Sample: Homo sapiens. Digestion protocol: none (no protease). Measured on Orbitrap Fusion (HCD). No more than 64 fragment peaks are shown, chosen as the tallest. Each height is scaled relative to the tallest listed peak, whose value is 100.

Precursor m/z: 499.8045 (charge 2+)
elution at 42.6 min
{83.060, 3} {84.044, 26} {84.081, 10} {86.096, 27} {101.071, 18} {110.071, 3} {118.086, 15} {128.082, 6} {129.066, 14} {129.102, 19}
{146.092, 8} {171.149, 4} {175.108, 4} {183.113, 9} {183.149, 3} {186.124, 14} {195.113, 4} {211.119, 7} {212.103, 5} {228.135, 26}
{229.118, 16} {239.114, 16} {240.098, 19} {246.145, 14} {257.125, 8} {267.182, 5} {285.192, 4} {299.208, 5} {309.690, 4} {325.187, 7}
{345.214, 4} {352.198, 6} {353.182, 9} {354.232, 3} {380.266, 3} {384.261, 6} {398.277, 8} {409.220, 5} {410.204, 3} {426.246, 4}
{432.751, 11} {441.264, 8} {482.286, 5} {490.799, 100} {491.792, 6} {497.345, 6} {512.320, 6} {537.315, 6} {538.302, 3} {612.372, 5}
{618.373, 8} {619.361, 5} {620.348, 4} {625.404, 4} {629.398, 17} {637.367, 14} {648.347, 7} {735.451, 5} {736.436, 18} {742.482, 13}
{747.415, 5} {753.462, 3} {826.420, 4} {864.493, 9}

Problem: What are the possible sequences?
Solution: QQIGKVVQV - confident, 99%

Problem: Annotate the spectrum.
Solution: [(118.086, "y1"), (246.145, "y2"), (345.214, "y3"), (629.398, "y6"), (742.482, "y7"), (257.125, "b2"), (753.462, "b7"), (441.264, "b8^2"), (228.135, "y2-H2O"), (229.118, "y2-NH3"), (612.372, "y6-NH3"), (239.114, "b2-H2O"), (240.098, "b2-NH3"), (352.198, "b3-H2O"), (353.182, "b3-NH3"), (409.220, "b4-H2O"), (410.204, "b4-NH3"), (537.315, "b5-H2O"), (538.302, "b5-NH3"), (637.367, "b6-NH3"), (735.451, "b7-H2O"), (736.436, "b7-NH3"), (864.493, "b8-NH3"), (432.751, "b8-NH3^2"), (101.071, "a1"), (490.799, "p-H2O^2"), (186.124, "internal GK"), (285.192, "internal GKV"), (299.208, "internal IGK"), (384.261, "internal GKVV"), (398.277, "internal IGKV"), (84.044, "immonium Q-NH3"), (84.081, "immonium K-NH3"), (86.096, "immonium L/I")]

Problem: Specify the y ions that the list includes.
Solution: y1, y2, y3, y6 and y7.

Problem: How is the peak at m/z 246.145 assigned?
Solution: What appears at m/z 246.145 is y2, namely the last 2 residues (QV), charge 1+.